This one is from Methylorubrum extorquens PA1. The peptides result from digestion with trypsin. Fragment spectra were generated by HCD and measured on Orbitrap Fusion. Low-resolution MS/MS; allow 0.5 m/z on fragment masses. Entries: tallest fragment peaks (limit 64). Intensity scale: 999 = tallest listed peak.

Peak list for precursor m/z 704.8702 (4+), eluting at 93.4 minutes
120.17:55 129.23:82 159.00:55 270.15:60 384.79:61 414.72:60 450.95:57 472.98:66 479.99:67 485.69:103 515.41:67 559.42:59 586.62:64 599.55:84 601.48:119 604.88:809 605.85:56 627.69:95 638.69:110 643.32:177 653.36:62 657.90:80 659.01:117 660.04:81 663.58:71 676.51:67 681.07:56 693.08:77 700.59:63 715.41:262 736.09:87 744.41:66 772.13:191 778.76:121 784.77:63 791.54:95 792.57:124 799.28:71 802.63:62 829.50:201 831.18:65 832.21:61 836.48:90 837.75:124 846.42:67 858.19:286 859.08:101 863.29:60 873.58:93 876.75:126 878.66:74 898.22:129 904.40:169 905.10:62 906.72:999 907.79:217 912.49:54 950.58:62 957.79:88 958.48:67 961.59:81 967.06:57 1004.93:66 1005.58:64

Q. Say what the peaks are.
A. y10^2+ 601.48, y11^2+ +D 659.01, y12^2+ +L 715.41, y13^2+ +L 772.13, y14^2+ +D 829.50, y15^2+ +G 858.19, y16^2+ +P 906.72, y16^3+ 604.88, y17^3+ +T 638.69, b6 676.51, b7 +D 791.54, b8 +L 904.40, b9 +T 1005.58, b5-H2O 559.42, imm W 159.00

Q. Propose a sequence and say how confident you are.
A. KLATYVDLTPGDLLDLEEWAANGRR [99%]

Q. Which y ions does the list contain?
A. y10, y11, y12, y13, y14, y15, y16 and y17.